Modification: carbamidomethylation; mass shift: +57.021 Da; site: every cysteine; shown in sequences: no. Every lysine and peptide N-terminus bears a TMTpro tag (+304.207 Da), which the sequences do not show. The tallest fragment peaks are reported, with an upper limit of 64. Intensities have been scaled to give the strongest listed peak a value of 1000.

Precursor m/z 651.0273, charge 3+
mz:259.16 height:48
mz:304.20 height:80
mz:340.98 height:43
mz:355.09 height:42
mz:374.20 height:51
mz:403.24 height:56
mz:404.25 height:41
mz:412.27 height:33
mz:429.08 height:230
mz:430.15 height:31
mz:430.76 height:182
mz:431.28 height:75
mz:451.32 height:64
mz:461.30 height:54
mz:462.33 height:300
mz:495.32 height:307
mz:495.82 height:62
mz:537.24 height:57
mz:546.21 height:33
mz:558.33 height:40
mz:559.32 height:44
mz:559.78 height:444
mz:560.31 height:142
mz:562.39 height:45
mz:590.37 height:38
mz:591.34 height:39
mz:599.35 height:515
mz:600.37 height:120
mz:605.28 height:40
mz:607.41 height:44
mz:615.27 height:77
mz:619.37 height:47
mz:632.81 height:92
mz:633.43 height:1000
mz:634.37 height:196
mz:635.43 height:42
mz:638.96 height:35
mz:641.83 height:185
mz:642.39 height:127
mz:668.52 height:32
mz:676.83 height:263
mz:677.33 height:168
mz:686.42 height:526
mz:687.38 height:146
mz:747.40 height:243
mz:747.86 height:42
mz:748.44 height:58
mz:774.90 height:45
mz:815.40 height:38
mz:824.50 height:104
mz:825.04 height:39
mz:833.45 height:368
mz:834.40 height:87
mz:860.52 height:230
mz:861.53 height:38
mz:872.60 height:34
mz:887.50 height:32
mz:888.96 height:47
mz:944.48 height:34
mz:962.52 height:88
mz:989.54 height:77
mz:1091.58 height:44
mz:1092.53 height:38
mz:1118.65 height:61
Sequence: VTELLEEFSPVVER
Confidence in the match: confident
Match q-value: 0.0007
From protein: DNA polymerase iota (POLI, Q9UNA4)
Location: 134-147
Species: Homo sapiens
Measured neutral mass: 1950.060 Da
Annotated peaks: 304.20 y(2), 403.24 y(3), 430.76 b(5)(2+), 495.32 b(6)(2+), 546.21 y(9)(2+), 559.78 b(7)(2+), 599.35 y(5), 600.37 y(5) 13C, 633.43 b(8)(2+), 676.83 b(9)(2+), 686.42 y(6), 687.38 y(6) 13C, 747.40 b(4), 824.50 b(12)(2+), 833.45 y(7), 834.40 y(7) 13C, 860.52 b(5), 861.53 b(5) 13C, 888.96 b(13)(2+), 944.48 y(8)-H2O, 962.52 y(8), 989.54 b(6), 1091.58 y(9), 1092.53 y(9) 13C, 1118.65 b(7)

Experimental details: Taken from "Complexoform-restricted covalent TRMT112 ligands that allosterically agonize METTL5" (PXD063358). Material from Homo sapiens was analysed. Sample conditions: strain: Ramos; material: cells; extract: streptavidin enrichment of probe-labelled proteins (protein-directed ABPP); method: TMT multiplex, MS3, Orbitrap; multiplexed conditions: DMSO or competitors FWG-1A, FWG-1B, FWG-2A, FWG-2B (50 µM, 3 h) followed by alkyne probes FWG-3A, FWG-3B, FWG-4A, FWG-4B (10 µM, 1 h); fraction: 06. The digestion used trypsin. The method of fragmentation was CID. MS2 resolution: low (0.5 m/z tolerance).